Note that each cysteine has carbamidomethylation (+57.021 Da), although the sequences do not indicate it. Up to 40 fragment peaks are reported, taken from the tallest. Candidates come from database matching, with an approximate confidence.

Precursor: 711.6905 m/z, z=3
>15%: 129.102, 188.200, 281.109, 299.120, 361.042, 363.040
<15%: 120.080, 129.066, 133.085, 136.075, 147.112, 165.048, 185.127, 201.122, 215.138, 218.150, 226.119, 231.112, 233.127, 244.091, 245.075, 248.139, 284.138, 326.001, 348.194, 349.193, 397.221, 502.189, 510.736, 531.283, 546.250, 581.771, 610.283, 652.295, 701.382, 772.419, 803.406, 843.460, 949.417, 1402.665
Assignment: PYYLDPEAAAAGAAAVAAQGQK (90%)
Mass error: -1.9 ppm
From protein: phosphoglycerate mutase (2,3-diphosphoglycerate-dependent) (DASC09_027150, A0AAV5QM16)
Position in protein: 227-248
Peptide ends: one end was not made by the enzyme
Order taken from the database: P1-D5, P6-A8, A9-A13, V16-A17, A18-Q21
Annotation:
147.112 → y1
531.283 → y5
701.382 → y7
772.419 → y8
843.460 → y9
652.295 → b5
949.417 → b8
129.102 → y1-H2O
233.127 → a2
136.075 → immonium Y

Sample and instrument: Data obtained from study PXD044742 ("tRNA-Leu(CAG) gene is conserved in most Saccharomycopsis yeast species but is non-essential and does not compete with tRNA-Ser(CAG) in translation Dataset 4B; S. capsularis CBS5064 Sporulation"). Taxonomy: Saccharomycopsis capsularis. The sample: strain: CBS 5064; material: cells; treatment: sporulation conditions; medium: YM agar; time: 24 days at 25 °C. Digestion was done with trypsin. The instrument used was Q Exactive. These are deconvoluted peaks, so an ion of higher charge, the precursor included, can appear at its 1+ m/z.